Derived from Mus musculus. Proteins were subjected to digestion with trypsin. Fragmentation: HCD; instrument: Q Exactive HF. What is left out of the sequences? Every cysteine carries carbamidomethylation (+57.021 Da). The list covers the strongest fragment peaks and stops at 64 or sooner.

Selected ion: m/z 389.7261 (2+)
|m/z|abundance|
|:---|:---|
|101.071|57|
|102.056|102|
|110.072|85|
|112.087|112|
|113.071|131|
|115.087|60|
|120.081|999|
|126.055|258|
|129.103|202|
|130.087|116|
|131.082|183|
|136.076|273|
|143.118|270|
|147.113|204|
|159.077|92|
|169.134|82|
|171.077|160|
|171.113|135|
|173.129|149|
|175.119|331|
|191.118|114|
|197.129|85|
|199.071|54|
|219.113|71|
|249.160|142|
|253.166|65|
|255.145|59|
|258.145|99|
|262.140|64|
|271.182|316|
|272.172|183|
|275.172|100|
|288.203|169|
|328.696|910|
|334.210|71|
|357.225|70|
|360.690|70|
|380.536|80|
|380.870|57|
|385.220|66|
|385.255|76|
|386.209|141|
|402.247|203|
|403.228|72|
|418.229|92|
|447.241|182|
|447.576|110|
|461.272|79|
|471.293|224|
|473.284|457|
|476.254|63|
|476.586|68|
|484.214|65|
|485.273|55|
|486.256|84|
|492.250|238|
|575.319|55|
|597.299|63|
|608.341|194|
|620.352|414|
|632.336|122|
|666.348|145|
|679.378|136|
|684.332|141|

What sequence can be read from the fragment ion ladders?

Converting the precursor at m/z 389.7261 (2+) to neutral mass gives 777.438 Da.

From the C-terminus, the y series, with water plus one proton (19.018) as its origin:
y1 147.113: +128.095 = K
y2 275.172: +128.059 = Q
y4 461.272: +186.100 = perhaps S + V (order unknown)
y5 608.341: +147.069 = F
y6 679.378: +71.037 = A
The gap from the last y ion to the whole peptide (MH+) is 99.07, which corresponds to V

For the b series, read from the N-terminus and start from a proton (1.007):
b2 171.113: +170.106 = perhaps A + V, or G + L/I (order unknown)
b? 632.336: +461.223 = a stretch of undetermined residues
MH+ - H2O - last b ion: 128.10 = K

Sequence with mass gaps: VAF(186.100 Da)QK.

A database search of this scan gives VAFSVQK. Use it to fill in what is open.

186.100: SV, 186.100 by calculation
The peptide's calculated mass is 777.438 Da.

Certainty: 0.98
Marked peaks: 101.071 -> imm(Q), 120.081 -> imm(F), 129.103 -> y(1)-H2O, 130.087 -> y(1)-NH3, 143.118 -> a(2), 147.113 -> y(1), 171.113 -> b(2), 258.145 -> y(2)-NH3, 275.172 -> y(2), 461.272 -> y(4), 608.341 -> y(5), 632.336 -> b(6), 679.378 -> y(6)